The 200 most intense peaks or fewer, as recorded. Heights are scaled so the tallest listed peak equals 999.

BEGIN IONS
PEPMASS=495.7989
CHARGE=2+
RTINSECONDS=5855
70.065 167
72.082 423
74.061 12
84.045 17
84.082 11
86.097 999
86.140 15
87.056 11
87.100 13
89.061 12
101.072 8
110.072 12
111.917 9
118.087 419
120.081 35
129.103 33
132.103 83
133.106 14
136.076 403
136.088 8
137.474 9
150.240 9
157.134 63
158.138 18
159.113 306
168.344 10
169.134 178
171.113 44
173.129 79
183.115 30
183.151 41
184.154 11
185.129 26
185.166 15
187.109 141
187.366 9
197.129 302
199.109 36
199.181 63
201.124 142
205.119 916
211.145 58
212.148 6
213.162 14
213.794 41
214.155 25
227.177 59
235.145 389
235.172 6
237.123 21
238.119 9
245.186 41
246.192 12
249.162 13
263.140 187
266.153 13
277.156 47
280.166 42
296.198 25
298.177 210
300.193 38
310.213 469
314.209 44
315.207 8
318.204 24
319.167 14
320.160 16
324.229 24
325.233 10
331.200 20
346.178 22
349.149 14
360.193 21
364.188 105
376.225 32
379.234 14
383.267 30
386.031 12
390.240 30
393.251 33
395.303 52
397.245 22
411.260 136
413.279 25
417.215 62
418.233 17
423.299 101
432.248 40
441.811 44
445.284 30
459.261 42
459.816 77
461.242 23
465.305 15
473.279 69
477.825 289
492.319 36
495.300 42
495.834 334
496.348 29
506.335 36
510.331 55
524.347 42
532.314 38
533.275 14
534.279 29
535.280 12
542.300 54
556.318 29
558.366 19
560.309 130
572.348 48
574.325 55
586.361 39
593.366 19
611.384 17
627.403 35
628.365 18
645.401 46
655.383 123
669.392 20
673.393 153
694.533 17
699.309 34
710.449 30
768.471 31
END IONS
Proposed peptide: YVTPVLLSV [99%]
Precursor error: +3.5 ppm
Bond coverage: 7 of 8
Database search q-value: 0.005
Neutral mass: 989.583 Da
Fragment annotation:
y1 118.087
y2 205.119
y3 318.204
b2 263.140
b3 364.188
b4 461.242
b5 560.309
b6 673.393
y2-H2O 187.109
y3-H2O 300.193
y4-H2O 413.279
y7-H2O 710.449
b3-H2O 346.178
b5-H2O 542.300
b6-H2O 655.383
b7-H2O 768.471
a2 235.145
a5 532.314
a6 645.401
int PV-CO 169.134
int TP-CO 171.113
int VT-CO 173.129
int VT-H2O 183.115
int VL-CO 185.166
int PV 197.129
int TP 199.109
int LL-CO 199.181
int VT 201.124
int VL 213.162
int LL 227.177
int VTP-H2O 280.166
int LLS-H2O 296.198
int VTP 298.177
int PVL 310.213
int LLS 314.209
int VTPV 397.245
int TPVL 411.260
int PVLL 423.299
int PVLLS 510.331
immonium P 70.065
immonium V 72.082
immonium T 74.061
immonium L/I 86.097
immonium Y 136.076
immonium L/I M+1 87.100

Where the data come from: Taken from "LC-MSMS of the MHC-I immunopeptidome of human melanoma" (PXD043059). Sample origin: Homo sapiens. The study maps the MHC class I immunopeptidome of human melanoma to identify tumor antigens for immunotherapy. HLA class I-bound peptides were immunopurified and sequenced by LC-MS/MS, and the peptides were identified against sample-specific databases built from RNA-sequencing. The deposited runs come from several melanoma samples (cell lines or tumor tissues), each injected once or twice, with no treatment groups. Recorded for this sample: extract: MHC class I immunoprecipitated peptides. Which protease was used? None; the peptides were measured undigested. Instrument | orbitrap.